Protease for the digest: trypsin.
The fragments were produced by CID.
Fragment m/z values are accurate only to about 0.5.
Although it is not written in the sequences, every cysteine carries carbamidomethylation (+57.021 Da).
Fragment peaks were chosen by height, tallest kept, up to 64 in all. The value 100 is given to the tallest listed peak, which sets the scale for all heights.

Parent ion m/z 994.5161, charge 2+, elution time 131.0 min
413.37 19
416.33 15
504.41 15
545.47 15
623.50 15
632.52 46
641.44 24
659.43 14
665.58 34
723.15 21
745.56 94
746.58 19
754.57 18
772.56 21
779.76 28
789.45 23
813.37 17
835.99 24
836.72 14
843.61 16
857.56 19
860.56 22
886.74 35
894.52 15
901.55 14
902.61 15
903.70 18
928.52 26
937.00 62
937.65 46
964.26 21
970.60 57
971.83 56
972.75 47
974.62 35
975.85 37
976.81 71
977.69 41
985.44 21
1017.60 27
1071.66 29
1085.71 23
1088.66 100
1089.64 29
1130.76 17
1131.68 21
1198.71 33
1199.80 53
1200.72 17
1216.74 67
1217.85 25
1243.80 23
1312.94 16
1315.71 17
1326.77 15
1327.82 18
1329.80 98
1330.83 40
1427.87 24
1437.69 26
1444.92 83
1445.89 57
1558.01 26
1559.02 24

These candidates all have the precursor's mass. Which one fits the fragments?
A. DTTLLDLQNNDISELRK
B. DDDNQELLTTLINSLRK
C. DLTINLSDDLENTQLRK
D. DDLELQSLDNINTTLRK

Candidate A: DTTLLDLQNNDISELRK. Matched fragment ions of the b and y series: 20 for A, 3 for B, 4 for C and 2 for D.

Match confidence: almost certain
Peak annotations: 1088.66 is y9 | 1329.80 is y11 | 745.56 is y6 | 1444.92 is y12 | 1216.74 is y10 | 937.00 is y16²⁺ | 1445.89 is y12 13C | 632.52 is y5 | 1330.83 is y11 13C | 974.62 is y8 | 886.74 is y15²⁺ | 665.58 is y11²⁺ | 1089.64 is y9 13C | 1071.66 is y9-NH3 | 779.76 is y13²⁺ | 1558.01 is y13 | 1217.85 is y10 13C | 1559.02 is y13 13C | 835.99 is y14²⁺ | 641.44 is b6-H2O | 1243.80 is b11 | 860.56 is y7 | 723.15 is y12²⁺ | 772.56 is b7 | 985.44 is precursor-H2O²⁺ | 746.58 is y6 13C | 413.37 is b4-H2O | 754.57 is b7-H2O | 416.33 is y3 | 545.47 is y4 | 659.43 is b6